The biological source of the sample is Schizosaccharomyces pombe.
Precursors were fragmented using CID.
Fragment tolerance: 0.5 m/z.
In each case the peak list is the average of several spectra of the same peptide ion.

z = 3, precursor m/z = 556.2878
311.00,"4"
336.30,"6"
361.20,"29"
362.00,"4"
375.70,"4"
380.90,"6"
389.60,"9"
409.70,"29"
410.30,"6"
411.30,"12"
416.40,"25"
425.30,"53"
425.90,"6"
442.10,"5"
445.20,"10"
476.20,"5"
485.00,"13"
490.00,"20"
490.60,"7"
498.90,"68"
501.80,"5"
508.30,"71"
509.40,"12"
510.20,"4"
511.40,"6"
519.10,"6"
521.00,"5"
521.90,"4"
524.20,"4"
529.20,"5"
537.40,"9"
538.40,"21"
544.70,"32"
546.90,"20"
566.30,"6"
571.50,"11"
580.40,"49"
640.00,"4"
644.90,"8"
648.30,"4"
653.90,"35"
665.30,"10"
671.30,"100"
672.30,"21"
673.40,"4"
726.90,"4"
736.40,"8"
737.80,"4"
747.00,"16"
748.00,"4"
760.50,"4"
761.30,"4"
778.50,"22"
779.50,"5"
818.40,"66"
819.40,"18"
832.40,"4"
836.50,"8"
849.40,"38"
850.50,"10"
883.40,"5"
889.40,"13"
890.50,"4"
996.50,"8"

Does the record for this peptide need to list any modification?
Nope.

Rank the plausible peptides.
{"QLHASGALAFYFWR": "99%"}

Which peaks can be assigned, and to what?
- y4, 671.30
- y3, 508.30
- b10++, 498.90
- y5, 818.40
- b9++, 425.30
- b11++, 580.40
- b9, 849.40
- b12++, 653.90
- y5++, 409.70
- y2, 361.20
- b9-H2O++, 416.40
- b8, 778.50
- y4 M+1, 672.30
- b10-H2O++, 490.00
- y5 M+1, 819.40
- b13++, 747.00
- y6, 889.40
- y3 M+1, 509.40
- b11-H2O++, 571.50
- b9 M+1, 850.50
- b7, 665.30
- y6++, 445.20
- y8++ or b5, 537.40
- b8++, 389.60
- y11++ or b12-H2O++, 644.90
- b10, 996.50
- b8 M+1, 779.50
- y7++, 501.80
- b9-NH3, 832.40
- y6 M+1, 890.50
- b7-NH3, 648.30

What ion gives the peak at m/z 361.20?
m/z 361.20 is identified as y2, representing the last 2 residues (WR), charge 1+.

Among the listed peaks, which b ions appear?
b7, b8, b9, b10, b11, b12 and b13.

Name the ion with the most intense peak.
m/z 671.30 corresponds to y4, i.e. the last 4 residues (YFWR), charge 1+.

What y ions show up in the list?
y2, y3, y4, y5, y6 and y7.